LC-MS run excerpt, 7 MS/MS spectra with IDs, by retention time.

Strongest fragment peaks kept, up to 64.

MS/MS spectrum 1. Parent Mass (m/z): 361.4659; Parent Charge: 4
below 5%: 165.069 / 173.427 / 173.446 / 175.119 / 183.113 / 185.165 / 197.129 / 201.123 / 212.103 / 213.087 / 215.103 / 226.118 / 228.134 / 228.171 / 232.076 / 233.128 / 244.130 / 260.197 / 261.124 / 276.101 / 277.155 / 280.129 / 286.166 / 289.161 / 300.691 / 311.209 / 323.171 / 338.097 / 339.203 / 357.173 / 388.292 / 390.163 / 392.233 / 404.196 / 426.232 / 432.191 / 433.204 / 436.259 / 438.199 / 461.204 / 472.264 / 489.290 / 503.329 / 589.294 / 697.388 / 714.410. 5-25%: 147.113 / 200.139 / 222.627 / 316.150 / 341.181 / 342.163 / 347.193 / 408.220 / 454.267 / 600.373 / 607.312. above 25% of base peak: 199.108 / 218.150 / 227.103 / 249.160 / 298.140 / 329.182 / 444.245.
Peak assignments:
147.11  y1
260.20  y2
388.29  y3
600.37  y5
300.69  y5^2
714.41  y6
697.39  y6-NH3
185.17  a2
Ranking:
1. IVKM[+15.9949]QINPDKIK: 90%
PTMs: oxidation on M4
Precursor error: +1.3 ppm

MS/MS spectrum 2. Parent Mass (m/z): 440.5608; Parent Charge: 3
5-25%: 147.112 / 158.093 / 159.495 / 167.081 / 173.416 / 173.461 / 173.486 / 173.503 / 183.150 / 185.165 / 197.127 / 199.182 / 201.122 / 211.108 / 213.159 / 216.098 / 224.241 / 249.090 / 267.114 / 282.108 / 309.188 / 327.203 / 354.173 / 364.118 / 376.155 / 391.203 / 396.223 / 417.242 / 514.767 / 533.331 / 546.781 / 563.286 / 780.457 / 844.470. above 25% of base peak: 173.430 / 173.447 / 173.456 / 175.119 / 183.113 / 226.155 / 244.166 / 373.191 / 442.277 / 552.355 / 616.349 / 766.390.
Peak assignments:
147.11  y1
244.17  y2
391.20  y3
616.35  y5
844.47  y7
546.78  y9^2
226.16  y2-H2O
327.20  y3-CH4SO
373.19  y3-H2O
552.36  y5-CH4SO
211.11  b2-NH3
Ranking:
1. LNTM[+15.9949]DIPKM[+15.9949]PK: 99%
PTMs: oxidation on M4 and oxidation on M9
Precursor error: -1.5 ppm

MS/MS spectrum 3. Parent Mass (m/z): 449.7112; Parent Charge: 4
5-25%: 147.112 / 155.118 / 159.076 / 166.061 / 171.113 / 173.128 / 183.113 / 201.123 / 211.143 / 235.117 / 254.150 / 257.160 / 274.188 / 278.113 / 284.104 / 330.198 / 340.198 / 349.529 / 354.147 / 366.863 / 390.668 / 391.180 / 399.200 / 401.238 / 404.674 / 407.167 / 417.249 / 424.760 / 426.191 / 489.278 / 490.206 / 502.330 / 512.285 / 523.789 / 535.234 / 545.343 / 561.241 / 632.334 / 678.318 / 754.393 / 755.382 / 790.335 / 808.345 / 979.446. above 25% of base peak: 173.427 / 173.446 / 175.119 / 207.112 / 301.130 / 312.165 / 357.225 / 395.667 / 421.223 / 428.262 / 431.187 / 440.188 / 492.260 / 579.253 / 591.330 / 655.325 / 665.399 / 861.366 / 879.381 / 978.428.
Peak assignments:
175.12  y1
274.19  y2
421.22  y3
492.26  y4
655.33  y5
301.13  b2
535.23  b4
354.15  b6^2
808.35  b7
404.67  b7^2
879.38  b8
440.19  b8^2
978.43  b9
257.16  y2-NH3
357.23  y3-CH4SO
428.26  y4-CH4SO
754.39  y6-CH4SO
790.34  b7-H2O
395.67  b7-H2O^2
861.37  b8-H2O
431.19  b8-H2O^2
407.17  internal-PHGD
579.25  internal-PHGDTA
Ranking:
1. YHPHGDTAVYYAM[+15.9949]VR: 99%
PTMs: oxidation on M13
Precursor error: +0.5 ppm

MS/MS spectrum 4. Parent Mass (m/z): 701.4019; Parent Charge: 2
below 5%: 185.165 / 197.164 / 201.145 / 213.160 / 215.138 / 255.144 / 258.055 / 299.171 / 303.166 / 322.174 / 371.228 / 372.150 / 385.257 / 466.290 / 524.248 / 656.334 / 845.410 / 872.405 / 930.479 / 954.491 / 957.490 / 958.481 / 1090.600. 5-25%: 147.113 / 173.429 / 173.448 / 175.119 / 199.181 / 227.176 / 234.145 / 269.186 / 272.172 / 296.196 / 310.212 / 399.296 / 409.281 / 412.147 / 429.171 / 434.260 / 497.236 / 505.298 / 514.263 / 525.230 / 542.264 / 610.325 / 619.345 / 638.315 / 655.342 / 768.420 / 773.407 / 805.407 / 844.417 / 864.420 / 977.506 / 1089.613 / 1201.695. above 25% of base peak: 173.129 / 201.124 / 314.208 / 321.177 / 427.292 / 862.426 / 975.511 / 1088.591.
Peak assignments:
147.11  y1
234.15  y2
321.18  y3
434.26  y4
505.30  y5
619.35  y6
805.41  y8
862.43  y9
975.51  y10
1088.59  y11
201.12  b2
314.21  b3
427.29  b4
303.17  y3-H2O
844.42  y9-H2O
958.48  y10-NH3
296.20  b3-H2O
409.28  b4-H2O
173.13  a2
399.30  a4
185.17  internal-VI-CO
199.18  internal-IL-CO
213.16  internal-VI
227.18  internal-IL
299.17  internal-NAI
372.15  internal-GENA
Ranking:
1. TVILIGGENAISSK: 99%
PTMs: none
Precursor error: +1.2 ppm

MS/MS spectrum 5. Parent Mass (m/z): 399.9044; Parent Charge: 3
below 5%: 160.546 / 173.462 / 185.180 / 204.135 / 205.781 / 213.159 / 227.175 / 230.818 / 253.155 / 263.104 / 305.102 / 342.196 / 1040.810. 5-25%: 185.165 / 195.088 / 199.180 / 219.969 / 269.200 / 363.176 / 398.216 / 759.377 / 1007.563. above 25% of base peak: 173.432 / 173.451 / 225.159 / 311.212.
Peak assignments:
204.14  y2
398.22  y4
759.38  y7
213.16  b2
185.17  a2
Ranking:
1. VILIDFVGHGK: 90%
PTMs: none
Precursor error: -0.3 ppm

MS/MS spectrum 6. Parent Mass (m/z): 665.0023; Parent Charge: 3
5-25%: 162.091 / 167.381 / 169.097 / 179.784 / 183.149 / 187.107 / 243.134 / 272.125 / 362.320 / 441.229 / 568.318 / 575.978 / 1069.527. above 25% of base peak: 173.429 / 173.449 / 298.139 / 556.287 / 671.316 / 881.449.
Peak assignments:
556.29  y4
671.32  y5
881.45  y7
441.23  y7^2
1069.53  y9
272.13  b3
298.14  internal-PAE
Ranking:
1. GDVIELPAESTPIDFAYR: 90%
PTMs: none
Precursor error: +0.5 ppm

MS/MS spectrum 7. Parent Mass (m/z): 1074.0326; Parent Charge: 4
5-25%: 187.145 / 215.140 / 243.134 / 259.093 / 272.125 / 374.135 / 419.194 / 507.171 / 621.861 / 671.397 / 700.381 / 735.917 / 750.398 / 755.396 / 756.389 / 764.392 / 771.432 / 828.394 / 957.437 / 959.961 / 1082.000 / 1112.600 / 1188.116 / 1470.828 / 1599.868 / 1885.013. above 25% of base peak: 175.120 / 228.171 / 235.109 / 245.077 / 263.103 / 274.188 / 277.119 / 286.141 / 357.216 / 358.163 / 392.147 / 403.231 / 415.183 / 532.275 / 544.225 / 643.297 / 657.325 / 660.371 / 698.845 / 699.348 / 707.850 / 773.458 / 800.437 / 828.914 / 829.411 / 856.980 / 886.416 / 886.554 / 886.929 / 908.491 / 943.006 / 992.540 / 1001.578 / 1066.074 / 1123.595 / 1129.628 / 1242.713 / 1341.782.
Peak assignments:
175.12  y1
274.19  y2
403.23  y3
532.28  y4
660.37  y5
773.46  y6
1001.58  y8
1129.63  y9
1242.71  y10
621.86  y10^2
1341.78  y11
671.40  y11^2
1470.83  y12
735.92  y12^2
1599.87  y13
800.44  y13^2
856.98  y14^2
1885.01  y16
943.01  y16^2
992.54  y17^2
1066.07  y18^2
1123.60  y19^2
1188.12  y20^2
228.17  b2
357.22  b3
771.43  b7
908.49  b8
657.33  b11^2
707.85  b12^2
764.39  b13^2
828.91  b14^2
959.96  b16^2
1082.00  b18^2
1112.60  y9-NH3
698.85  b12-H2O^2
187.15  internal-TL-CO
215.14  internal-TL
235.11  internal-DF-CO
243.13  internal-LE
245.08  internal-ED
259.09  internal-EE
263.10  internal-DF
272.13  internal-VGD
277.12  internal-FE
286.14  internal-GDI
358.16  internal-LED
374.14  internal-EDF-H2O
392.15  internal-EDF
415.18  internal-GDIE
419.19  internal-DFVG
699.35  b12-H2O^2 iso1
829.41  b14^2 iso1
Ranking:
1. VKEETLAHFEETLEDFEDFVGDIEEVLQDIIKEEVR: 99%
PTMs: none
Precursor error: +2.6 ppm

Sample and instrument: The biological material was derived from Clostridioides difficile 630. Sample conditions: strain: 630; material: cell lysate; extract: RNA-bait pull-down eluate (streptavidin beads). Proteins were proteolysed with trypsin. Recorded with HCD fragmentation (instrument: Orbitrap Fusion).